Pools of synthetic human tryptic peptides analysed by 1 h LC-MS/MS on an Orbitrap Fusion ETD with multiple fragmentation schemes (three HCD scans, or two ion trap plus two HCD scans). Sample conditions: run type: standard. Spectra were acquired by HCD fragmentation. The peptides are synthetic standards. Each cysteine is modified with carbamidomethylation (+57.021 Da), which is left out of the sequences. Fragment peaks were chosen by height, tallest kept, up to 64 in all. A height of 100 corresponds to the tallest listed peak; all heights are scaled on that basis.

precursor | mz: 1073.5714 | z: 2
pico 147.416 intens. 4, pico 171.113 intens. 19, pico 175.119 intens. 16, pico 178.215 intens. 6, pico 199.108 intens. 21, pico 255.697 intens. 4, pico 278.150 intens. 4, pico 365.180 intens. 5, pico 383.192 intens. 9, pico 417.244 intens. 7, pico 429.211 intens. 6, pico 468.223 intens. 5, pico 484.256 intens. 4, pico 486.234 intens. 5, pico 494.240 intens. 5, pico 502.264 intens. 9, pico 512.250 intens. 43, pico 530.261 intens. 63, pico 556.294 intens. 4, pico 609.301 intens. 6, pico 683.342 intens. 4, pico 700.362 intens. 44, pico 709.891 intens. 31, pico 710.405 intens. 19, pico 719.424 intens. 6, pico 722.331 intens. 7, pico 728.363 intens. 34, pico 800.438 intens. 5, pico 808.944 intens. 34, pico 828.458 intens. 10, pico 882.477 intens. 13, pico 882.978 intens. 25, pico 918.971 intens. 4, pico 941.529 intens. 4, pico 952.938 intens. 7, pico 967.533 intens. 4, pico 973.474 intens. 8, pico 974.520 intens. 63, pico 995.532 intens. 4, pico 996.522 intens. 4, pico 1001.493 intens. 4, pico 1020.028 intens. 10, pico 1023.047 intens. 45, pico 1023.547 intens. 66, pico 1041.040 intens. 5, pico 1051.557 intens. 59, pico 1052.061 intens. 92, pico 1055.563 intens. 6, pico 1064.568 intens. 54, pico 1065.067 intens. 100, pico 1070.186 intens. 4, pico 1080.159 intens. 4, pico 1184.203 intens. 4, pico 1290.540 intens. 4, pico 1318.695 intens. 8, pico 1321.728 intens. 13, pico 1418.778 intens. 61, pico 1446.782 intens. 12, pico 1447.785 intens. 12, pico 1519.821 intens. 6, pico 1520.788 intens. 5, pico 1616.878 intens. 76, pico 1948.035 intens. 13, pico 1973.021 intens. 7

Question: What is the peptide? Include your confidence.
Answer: TPPSFPTPPPWLKPGELER
Assignment confidence: 99%

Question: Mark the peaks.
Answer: {"171.113": "a2", "175.119": "y1", "199.108": "b2", "278.150": "b3-H2O", "365.180": "b4-H2O", "383.192": "b4", "417.244": "y3", "429.211": "internal-PPSF", "502.264": "a5", "512.250": "b5-H2O", "530.261": "b5", "609.301": "b6-H2O", "683.342": "y6-NH3", "700.362": "y6", "709.891": "y12^2", "719.424": "internal-PPPWLK", "728.363": "b7", "808.944": "y14^2", "828.458": "y7", "882.477": "y15^2", "882.978": "y15^2 isotope", "974.520": "y17^2", "1023.047": "y18^2", "1023.547": "y18^2 isotope", "1064.568": "p-H2O^2", "1065.067": "p-H2O^2 isotope", "1321.728": "y11", "1418.778": "y12", "1446.782": "b13", "1447.785": "b13 isotope", "1519.821": "y13", "1616.878": "y14", "1948.035": "y17"}

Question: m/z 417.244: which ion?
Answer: m/z 417.244 is labelled y3, which refers to the last 3 residues (LER), charge 1+.